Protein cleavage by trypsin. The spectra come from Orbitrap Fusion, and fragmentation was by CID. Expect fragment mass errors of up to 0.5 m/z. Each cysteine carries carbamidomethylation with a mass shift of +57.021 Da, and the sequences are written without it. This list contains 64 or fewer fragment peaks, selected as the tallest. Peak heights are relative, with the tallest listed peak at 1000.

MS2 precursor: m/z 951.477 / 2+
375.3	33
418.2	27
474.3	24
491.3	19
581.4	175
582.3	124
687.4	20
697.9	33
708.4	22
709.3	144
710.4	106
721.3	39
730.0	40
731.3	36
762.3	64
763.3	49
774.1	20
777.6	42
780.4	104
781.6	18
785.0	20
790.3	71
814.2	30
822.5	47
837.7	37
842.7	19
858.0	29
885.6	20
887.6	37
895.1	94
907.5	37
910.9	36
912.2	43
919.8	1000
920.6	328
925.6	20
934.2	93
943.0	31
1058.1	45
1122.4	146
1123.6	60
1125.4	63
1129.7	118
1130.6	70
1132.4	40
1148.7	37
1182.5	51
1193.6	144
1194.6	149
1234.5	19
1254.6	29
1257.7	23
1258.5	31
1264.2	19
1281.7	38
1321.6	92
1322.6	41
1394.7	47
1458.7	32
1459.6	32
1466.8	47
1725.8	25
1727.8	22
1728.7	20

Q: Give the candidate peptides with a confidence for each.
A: GAMLAHKASEEGVM[Oxidation]VAER
Probability correct: 99%

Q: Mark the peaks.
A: 474.3 y4 | 1122.4 y10 | 1193.6 y11 | 1321.6 y12 | 1458.7 y13 | 730.0 y13 2+ | 887.6 y16 2+ | 581.4 b6 | 709.3 b7 | 780.4 b8 | 1125.4 b11 | 1182.5 b12 | 1727.8 b17 | 762.3 b8-H2O | 781.6 b8 isotope | 1322.6 y12 isotope | 1459.6 y13 isotope | 1728.7 b17 isotope

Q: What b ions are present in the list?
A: b6, b7, b8, b11, b12 and b17.